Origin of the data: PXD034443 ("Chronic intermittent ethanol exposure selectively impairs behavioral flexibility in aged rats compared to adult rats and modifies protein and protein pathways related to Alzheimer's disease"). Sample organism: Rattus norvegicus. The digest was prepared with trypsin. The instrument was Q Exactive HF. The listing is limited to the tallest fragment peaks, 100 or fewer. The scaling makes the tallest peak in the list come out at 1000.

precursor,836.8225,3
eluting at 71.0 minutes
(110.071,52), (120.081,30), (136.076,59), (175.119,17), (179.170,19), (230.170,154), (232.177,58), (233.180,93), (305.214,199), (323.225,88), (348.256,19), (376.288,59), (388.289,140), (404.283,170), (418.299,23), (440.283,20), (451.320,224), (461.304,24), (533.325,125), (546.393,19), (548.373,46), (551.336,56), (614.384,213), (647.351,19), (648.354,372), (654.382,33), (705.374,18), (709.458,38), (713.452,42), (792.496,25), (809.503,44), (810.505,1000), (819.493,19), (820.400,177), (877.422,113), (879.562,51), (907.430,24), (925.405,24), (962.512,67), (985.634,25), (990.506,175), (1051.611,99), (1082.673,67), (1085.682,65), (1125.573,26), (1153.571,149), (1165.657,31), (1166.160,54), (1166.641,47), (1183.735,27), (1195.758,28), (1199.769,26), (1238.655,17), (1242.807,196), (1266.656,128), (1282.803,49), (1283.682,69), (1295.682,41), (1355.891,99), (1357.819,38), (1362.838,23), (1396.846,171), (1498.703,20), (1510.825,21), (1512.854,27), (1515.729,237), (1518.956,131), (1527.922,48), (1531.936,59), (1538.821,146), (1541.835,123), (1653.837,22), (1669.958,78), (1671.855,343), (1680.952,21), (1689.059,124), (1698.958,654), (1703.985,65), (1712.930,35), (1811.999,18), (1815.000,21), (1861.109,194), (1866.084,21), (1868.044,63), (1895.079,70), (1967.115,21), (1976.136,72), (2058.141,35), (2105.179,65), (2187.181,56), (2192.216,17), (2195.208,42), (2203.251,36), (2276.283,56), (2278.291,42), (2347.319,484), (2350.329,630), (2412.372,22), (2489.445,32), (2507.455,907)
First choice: [TMTpro]-VEN[Deamidated]GDGIYLK[TMTpro]PVYK[TMTpro]
Match confidence: 99%
Elemental formula: C98[13C]21H189N19[15N]6O32
Calculated monoisotopic mass: 2507.4457 Da
Error: -0.0 ppm
Explained intensity: 48%
Cleavages seen: 13 of 13
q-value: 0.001
From protein: Complement factor H (Cfh, Q91YB6)
Residues: 215-228
Organism: Rattus norvegicus
Observed mass: 2507.446 Da
Order not shown by the fragments: none
Peak annotations:
451.320  y1 +K[TMTpro]
614.384  y2 +Y
713.452  y3 +V
810.505  y4 +P
1242.807  y5 +K[TMTpro]
1355.891  y6 +L
1518.956  y7 +Y
1689.059  y9 +GI
1861.109  y11 +GD
1976.136  y12 +N[Deamidated]
2105.179  y13 +E
404.283  b1 +[TMTpro]-V
533.325  b2 +E
648.354  b3 +N[Deamidated]
705.374  b4 +G
820.400  b5 +D
877.422  b6 +G
990.506  b7 +I
1153.571  b8 +Y
1266.656  b9 +L
1698.958  b10 +K[TMTpro]
1895.079  b12 +PV
2058.141  b13 +Y
792.496  y4-H2O
1680.952  b10-H2O
376.288  a1
962.512  a7
1125.573  a8
1238.655  a9
546.393  internal-LK[TMTpro]
709.458  internal-YLK[TMTpro]
136.076  imm(Y)
305.214  whole tag